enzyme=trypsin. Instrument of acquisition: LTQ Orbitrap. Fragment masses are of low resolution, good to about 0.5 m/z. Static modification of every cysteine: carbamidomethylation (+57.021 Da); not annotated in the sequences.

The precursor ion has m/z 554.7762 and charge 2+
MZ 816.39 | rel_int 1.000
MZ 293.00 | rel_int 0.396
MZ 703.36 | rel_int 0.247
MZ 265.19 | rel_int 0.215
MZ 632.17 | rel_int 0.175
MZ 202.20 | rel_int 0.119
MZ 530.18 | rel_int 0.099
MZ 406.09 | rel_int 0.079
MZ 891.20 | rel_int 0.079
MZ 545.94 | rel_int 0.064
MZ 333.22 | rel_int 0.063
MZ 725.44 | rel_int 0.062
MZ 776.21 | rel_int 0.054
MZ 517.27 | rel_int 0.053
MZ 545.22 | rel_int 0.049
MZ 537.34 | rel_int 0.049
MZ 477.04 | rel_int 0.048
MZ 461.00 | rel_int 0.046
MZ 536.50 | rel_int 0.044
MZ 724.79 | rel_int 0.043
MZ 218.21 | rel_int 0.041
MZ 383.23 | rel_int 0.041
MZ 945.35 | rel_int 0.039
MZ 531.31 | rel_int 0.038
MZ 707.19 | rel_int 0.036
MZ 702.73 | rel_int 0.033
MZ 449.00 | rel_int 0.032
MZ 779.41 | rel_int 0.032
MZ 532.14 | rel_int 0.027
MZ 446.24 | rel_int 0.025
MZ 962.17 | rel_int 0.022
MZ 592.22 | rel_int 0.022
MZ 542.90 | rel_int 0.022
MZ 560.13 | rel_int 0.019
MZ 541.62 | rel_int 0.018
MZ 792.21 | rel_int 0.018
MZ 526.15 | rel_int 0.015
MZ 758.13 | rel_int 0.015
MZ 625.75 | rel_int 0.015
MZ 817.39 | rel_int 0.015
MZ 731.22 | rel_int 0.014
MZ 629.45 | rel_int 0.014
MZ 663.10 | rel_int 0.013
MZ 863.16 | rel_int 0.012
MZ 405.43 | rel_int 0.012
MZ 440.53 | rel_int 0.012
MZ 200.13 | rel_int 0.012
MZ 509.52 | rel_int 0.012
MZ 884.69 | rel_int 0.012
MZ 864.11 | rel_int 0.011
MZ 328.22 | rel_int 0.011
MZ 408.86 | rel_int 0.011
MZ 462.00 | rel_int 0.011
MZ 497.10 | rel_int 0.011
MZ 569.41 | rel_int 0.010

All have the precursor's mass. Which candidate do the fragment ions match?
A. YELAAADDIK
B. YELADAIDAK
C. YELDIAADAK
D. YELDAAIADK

Answer: B

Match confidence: confident, 99%
Ions assigned:
| m/z | ion |
|---|---|
| 218.21 | y(2) |
| 265.19 | a(2) |
| 293.00 | b(2) |
| 333.22 | y(3) |
| 406.09 | b(3) |
| 446.24 | y(4) |
| 449.00 | a(4) |
| 477.04 | b(4) |
| 517.27 | y(5) |
| 592.22 | b(5) |
| 632.17 | y(6) |
| 703.36 | y(7) |
| 776.21 | b(7) |
| 816.39 | y(8) |
| 817.39 | y(8) iso1 |
| 891.20 | b(8) |
| 945.35 | y(9) |
| 962.17 | b(9) |